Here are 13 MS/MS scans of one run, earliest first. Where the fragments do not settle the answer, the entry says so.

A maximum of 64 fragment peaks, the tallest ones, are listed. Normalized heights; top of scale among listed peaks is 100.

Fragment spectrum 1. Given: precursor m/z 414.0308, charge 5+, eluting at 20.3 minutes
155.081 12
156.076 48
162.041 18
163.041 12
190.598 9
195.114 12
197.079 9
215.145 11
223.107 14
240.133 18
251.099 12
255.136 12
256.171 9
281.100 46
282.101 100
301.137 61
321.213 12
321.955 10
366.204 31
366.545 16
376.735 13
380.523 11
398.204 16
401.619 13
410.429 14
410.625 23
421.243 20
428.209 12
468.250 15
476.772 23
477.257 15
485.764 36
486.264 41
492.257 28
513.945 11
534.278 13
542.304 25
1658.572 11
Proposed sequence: RVKEKEAELKEAEKELH, probability 90%
Ion assignments: 156.076 is y(1), 486.264 is b(8) 2+ isotope, 485.764 is b(8) 2+, 366.204 is y(9) 3+, 492.257 is y(8) 2+, 542.304 is b(9) 2+, 476.772 is b(8)-H2O 2+, 410.625 is prec-NH3 5+, 421.243 is b(7) 2+, 398.204 is y(3), 477.257 is b(8)-NH3 2+, 410.429 is prec-H2O 5+, 321.213 is b(5) 2+, 255.136 is y(4)-NH3 2+, 428.209 is y(7) 2+, 256.171 is b(2), 190.598 is y(3)-H2O 2+

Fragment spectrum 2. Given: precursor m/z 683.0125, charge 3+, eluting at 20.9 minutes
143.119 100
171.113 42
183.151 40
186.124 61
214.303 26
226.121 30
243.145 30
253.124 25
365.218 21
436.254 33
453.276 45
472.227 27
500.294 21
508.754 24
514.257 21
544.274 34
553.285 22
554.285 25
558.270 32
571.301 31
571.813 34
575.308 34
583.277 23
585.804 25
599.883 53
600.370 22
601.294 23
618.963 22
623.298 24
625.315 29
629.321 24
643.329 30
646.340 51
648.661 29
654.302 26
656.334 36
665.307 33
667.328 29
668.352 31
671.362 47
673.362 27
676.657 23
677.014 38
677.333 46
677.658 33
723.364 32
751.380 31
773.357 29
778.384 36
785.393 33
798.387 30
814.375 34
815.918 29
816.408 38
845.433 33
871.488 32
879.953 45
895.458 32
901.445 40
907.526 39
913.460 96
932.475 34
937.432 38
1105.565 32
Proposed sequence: GLMDGKGGGKDVSAQATGKNVG, probability 99%
Ion assignments: 143.119 is a(2), 646.340 is y(7), 677.333 is prec-NH3 3+, 879.953 is b(19) 2+, 171.113 is b(2), 901.445 is b(10), 677.014 is prec-H2O 3+, 778.384 is b(17)-H2O 2+, 575.308 is y(6), 932.475 is y(10), 845.433 is y(9), 558.270 is b(12) 2+, 723.364 is y(16) 2+, 243.145 is int(GKG), 815.918 is y(18) 2+, 773.357 is b(9), 508.754 is b(11) 2+, 629.321 is y(7)-NH3

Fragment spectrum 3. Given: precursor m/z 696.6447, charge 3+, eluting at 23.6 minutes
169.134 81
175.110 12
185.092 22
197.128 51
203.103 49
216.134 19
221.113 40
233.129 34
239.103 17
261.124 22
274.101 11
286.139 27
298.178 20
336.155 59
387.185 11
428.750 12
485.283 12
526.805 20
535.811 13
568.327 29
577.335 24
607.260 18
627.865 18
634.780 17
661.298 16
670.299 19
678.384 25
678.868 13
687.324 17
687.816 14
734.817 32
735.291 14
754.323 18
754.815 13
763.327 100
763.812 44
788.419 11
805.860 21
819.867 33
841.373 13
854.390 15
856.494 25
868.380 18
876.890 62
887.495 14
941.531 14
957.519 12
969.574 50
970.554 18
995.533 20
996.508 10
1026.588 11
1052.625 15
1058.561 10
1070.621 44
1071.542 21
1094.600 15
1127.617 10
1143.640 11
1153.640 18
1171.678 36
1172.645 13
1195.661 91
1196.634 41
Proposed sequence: SGGPGNHPHGPDASAEGLNPYG, probability 90%
Ion assignments: 763.327 is b(17) 2+, 876.890 is b(19) 2+, 336.155 is y(3), 819.867 is b(18) 2+, 734.817 is b(16) 2+, 670.299 is b(15) 2+, 868.380 is b(19)-NH3 2+, 607.260 is b(7), 754.323 is b(17)-H2O 2+, 239.103 is y(2), 634.780 is b(14) 2+, 841.373 is b(9), 754.815 is b(17)-NH3 2+

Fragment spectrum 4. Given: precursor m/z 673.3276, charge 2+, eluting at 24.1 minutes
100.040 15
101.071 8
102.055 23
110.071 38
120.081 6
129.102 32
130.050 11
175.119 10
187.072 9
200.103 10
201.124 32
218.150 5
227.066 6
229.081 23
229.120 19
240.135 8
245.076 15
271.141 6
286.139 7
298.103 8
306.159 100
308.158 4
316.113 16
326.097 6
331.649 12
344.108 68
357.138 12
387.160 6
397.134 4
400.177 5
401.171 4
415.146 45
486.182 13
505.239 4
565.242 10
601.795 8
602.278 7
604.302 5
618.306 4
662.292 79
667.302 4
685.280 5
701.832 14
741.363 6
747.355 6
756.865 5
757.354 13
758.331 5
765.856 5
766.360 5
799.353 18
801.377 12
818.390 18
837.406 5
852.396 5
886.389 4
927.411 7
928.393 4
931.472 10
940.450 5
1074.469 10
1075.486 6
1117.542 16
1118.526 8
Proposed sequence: VEGEIAEEAAEKA, probability 90%
Ion assignments: 201.124 is a(2), 102.055 is E immonium, 229.120 is b(2), 818.390 is y(8), 1117.542 is y(11), 801.377 is y(8)-NH3, 931.472 is y(9), 286.139 is b(3), 747.355 is y(7), 218.150 is y(2), 618.306 is y(6)

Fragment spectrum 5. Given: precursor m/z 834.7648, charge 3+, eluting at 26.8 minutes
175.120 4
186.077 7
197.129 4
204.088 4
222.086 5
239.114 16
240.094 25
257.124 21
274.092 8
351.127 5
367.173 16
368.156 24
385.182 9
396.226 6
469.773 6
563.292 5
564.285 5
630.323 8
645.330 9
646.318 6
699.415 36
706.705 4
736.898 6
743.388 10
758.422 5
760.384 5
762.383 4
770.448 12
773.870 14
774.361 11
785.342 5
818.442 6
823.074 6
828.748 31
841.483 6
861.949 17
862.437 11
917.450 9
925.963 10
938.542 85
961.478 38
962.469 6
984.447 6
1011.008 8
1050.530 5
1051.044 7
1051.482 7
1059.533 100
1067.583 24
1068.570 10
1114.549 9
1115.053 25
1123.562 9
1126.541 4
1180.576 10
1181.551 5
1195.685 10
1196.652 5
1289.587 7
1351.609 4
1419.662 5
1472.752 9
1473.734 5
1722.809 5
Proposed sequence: QQQPVAQSYGGYKEPAAPVSIQR, probability 99%
Ion assignments: 1059.533 is y(20) 2+, 938.542 is y(9), 961.478 is y(18) 2+, 699.415 is y(6), 828.748 is prec-H2O 3+, 1115.053 is y(21)-NH3 2+, 240.094 is b(2)-NH3, 1067.583 is y(10), 368.156 is b(3)-NH3, 257.124 is b(2), 861.949 is y(16) 2+, 239.114 is b(2)-H2O, 367.173 is b(3)-H2O, 773.870 is b(14)-H2O 2+, 770.448 is y(7), 774.361 is b(14)-NH3 2+, 925.963 is y(17) 2+, 1195.685 is y(11), 1123.562 is y(21) 2+, 385.182 is b(3), 917.450 is y(17)-NH3 2+, 1011.008 is y(19) 2+, 1289.587 is b(12)-H2O, 1051.044 is y(20)-NH3 2+, 469.773 is y(9) 2+, 646.318 is int(PVAQSY), 841.483 is y(8), 736.898 is y(14) 2+, 396.226 is int(QPVA), 818.442 is y(15) 2+, 1050.530 is y(20)-H2O 2+, 564.285 is b(5)-NH3, 563.292 is b(5)-H2O, 1126.541 is b(11)-H2O, 762.383 is b(7)-H2O, 197.129 is int(PV), 175.120 is y(1), 706.705 is y(20) 3+

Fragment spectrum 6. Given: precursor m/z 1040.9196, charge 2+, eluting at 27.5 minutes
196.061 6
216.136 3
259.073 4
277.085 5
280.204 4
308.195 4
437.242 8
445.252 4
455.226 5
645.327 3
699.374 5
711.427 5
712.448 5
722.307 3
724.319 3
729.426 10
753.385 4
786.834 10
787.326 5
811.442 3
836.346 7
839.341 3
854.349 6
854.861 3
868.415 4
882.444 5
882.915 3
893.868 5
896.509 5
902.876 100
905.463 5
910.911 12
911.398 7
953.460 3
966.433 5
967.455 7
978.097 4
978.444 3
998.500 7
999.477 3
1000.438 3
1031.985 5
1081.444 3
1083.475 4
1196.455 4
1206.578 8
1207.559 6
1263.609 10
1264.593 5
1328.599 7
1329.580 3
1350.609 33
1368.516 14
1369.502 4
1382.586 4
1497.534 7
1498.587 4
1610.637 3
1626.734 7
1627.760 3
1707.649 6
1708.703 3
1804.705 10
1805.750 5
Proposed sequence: EM(ox)PPLEGDDDTSRMEEVD, probability 90%
Ion assignments: 902.876 is y(16) 2+, 1368.516 is y(12), 854.349 is y(15) 2+, 893.868 is y(16)-H2O 2+, 277.085 is b(2), 259.073 is b(2)-H2O, 1196.455 is y(10), 308.195 is int(PPL), 1610.637 is y(14), 1081.444 is y(9)

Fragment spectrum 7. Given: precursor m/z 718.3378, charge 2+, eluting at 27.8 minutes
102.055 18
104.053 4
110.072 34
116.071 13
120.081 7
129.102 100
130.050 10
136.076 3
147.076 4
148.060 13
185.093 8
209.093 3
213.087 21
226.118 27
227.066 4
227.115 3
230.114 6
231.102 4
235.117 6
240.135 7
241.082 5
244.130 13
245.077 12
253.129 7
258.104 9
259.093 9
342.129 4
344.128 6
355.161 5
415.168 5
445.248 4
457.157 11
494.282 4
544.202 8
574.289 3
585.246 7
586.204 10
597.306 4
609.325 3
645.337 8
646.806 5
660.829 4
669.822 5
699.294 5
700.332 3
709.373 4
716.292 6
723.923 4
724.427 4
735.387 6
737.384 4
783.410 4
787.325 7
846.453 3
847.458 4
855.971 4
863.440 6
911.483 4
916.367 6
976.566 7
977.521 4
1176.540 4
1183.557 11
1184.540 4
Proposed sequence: (pyro)-QTEDELQDKIHP, probability 90%
Ion assignments: 110.072 is H immonium, 213.087 is b(2), 102.055 is E immonium, 116.071 is y(1), 457.157 is b(4), 1183.557 is b(10), 586.204 is b(5), 185.093 is a(2), 253.129 is y(2), 235.117 is y(2)-H2O, 699.294 is b(6), 342.129 is b(3), 737.384 is y(6), 609.325 is y(5)

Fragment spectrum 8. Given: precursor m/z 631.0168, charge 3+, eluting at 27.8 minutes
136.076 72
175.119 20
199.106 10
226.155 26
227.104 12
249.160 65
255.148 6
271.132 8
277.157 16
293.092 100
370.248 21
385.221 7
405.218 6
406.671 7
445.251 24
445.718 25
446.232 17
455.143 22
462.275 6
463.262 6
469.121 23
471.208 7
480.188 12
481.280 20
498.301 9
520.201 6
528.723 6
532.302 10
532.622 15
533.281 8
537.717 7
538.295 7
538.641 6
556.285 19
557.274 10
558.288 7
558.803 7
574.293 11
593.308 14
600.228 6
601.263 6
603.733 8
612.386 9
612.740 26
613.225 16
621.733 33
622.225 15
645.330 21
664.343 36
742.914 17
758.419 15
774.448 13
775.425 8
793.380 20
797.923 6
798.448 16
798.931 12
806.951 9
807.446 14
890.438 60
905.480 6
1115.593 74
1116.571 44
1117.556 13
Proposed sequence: none found
Several fragments fit a peptide of similar m/z: YLQGAKIPKPEASFSPR [z=3] - 175.119 is y(1), 277.157 is b(2), 593.308 is y(5), 664.343 is y(6), 774.448 is b(7), 793.380 is y(7), 890.438 is y(8)

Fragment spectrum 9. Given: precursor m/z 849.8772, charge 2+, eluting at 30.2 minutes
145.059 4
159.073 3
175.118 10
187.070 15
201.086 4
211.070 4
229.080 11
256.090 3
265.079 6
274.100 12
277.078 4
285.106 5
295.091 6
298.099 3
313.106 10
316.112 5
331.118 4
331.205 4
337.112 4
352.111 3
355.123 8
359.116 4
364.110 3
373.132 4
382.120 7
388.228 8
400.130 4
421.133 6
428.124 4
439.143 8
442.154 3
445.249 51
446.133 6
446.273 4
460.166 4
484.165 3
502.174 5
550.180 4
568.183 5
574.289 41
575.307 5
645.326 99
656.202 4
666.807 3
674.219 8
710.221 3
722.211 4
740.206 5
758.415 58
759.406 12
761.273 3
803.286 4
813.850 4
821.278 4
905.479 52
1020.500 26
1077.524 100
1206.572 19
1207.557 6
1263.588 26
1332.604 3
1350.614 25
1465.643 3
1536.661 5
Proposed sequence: unknown

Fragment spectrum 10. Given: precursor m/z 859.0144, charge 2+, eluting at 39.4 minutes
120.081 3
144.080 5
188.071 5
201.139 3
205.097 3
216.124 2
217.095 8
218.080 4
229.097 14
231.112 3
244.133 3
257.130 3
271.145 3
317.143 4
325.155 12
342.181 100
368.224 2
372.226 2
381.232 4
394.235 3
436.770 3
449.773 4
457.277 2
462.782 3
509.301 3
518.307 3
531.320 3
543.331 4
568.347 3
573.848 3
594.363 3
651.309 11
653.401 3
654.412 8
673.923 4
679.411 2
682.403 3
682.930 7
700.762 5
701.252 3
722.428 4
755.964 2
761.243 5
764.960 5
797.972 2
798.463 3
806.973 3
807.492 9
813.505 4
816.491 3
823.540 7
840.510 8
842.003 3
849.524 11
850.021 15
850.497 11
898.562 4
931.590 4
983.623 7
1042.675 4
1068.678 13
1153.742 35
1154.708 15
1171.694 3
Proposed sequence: no reliable match

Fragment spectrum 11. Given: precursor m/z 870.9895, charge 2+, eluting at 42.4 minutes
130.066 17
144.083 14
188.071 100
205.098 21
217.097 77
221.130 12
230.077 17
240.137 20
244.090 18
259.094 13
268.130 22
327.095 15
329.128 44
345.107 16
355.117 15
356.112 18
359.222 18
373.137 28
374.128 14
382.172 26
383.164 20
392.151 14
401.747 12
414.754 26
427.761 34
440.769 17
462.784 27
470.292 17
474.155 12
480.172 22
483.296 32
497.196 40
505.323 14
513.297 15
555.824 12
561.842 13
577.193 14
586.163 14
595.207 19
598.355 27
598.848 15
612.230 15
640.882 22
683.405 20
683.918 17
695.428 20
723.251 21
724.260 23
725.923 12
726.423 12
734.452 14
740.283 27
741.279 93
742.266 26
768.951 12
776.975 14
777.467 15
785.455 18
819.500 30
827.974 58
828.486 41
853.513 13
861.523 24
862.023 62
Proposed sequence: unidentified

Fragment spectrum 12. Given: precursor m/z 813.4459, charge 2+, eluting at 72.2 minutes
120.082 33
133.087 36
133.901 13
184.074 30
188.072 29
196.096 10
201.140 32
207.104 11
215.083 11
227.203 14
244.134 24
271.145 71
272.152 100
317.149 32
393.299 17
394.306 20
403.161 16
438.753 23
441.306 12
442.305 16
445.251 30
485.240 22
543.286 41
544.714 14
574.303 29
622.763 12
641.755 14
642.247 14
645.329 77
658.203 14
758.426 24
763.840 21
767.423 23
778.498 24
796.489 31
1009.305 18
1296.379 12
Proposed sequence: no confident match

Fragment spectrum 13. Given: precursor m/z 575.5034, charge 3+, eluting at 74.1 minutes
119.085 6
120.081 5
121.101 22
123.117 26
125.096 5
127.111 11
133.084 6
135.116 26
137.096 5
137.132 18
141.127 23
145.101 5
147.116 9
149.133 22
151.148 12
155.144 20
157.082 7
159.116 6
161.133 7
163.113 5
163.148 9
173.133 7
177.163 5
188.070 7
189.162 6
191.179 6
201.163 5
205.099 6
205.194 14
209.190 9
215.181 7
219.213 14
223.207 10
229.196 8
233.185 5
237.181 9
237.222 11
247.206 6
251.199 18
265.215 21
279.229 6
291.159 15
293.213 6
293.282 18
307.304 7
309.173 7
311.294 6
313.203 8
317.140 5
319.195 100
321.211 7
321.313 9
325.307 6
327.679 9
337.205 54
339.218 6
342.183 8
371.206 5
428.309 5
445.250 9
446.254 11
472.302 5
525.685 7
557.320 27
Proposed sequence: unidentified

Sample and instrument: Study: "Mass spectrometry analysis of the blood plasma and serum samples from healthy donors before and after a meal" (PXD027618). Source species: Homo sapiens. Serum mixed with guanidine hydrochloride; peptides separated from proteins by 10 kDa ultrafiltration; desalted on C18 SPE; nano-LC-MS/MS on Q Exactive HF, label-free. Recorded for this sample: material: blood serum; clinical group: healthy; extract: endogenous peptides (below 10 kDa ultrafiltrate, C18 desalted). No protease digestion was performed before the peptides were measured. The spectra were recorded on Q Exactive HF.